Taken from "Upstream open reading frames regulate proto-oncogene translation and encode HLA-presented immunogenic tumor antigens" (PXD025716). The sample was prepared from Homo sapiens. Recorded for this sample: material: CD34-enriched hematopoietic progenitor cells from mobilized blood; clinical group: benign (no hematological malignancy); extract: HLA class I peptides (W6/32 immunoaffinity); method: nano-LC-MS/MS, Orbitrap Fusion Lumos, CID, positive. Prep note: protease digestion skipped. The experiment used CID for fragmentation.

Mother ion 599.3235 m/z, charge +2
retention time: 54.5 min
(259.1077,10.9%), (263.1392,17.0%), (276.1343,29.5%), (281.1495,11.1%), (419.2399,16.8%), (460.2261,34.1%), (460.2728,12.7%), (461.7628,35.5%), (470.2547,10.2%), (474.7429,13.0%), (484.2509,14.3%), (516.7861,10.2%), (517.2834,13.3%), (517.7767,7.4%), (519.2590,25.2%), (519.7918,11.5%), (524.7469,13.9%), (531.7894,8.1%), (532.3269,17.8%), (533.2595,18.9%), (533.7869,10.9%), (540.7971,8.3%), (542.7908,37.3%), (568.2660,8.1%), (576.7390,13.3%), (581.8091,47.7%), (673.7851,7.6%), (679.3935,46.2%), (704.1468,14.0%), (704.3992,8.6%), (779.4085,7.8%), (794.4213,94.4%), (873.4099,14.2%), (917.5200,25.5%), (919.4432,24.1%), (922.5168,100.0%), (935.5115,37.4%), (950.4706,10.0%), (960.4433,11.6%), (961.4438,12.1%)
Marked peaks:
ion	m/z
y2 +PF	263.1392
y3 +R	419.2399
y4 +L	532.3269
y5 +F	679.3935
y6 +D	794.4213
y7 +K	922.5168
y7++	461.7628
b2 +FQ	276.1343
b4 +KD	519.2590
b6 +FL	779.4085
b7 +R	935.5115
b8++ +P	516.7861
y8-NH3++	517.2834
b2-NH3	259.1077
Assignment: FQKDFLRPF (secure, 99%)
Modifications: none; Backbone bonds with an ion: 7 of 8; Precursor neutral mass: 1196.632 Da